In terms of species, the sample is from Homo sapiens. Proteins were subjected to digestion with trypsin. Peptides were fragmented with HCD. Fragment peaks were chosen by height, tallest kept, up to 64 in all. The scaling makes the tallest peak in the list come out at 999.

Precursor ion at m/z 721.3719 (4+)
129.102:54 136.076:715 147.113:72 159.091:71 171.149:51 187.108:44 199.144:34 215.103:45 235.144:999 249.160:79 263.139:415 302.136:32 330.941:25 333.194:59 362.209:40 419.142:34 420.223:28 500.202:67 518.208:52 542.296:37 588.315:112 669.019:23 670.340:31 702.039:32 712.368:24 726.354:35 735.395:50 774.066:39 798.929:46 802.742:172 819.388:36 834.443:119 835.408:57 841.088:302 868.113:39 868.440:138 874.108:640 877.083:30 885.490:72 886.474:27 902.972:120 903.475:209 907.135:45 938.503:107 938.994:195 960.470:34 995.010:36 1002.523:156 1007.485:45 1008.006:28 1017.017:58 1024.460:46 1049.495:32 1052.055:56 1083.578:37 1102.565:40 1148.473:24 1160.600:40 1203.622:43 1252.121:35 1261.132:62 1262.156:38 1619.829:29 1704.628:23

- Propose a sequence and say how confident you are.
  YVVDSDTVQAHAARAQSPTPSLPASWK, probability 90%

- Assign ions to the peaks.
  129.102 = y1-H2O | 136.076 = imm. Y | 147.113 = y1 | 159.091 = imm. W | 171.149 = internal-VV-CO | 187.108 = internal-VD-CO | 199.144 = internal-VV | 215.103 = internal-VD | 235.144 = a2 | 263.139 = b2 | 302.136 = internal-VDS | 333.194 = y2 | 362.209 = b3 | 419.142 = internal-DSDT | 420.223 = y3 | 542.296 = y10^2 | 588.315 = y5 | 735.395 = y21^3 | 798.929 = y15^2 | 802.742 = y23^3 | 834.443 = y16^2 | 841.088 = y24^3 | 868.440 = y8-NH3 | 874.108 = y25^3 | 885.490 = y8 | 902.972 = y17^2 | 903.475 = y17^2 isotope | 907.135 = y26^3 | 938.503 = y18^2 | 1002.523 = y19^2 | 1007.485 = b9 | 1052.055 = y20^2 | 1083.578 = y10 | 1102.565 = y21^2 | 1203.622 = y23^2 | 1252.121 = y24-H2O^2 | 1261.132 = y24^2

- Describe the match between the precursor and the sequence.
  Error in ppm: +7.8 (calculated m/z 721.3662).

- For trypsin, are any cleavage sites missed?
  The enzyme failed to cut after R14, giving a count of 1.

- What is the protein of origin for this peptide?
  Synaptopodin-2 (SYNPO2, Q9UMS6), residues 886 to 912.

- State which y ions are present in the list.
  y1, y2, y3, y5, y8, y10, y15, y16, y17, y18, y19, y20, y21, y23, y24, y25 and y26.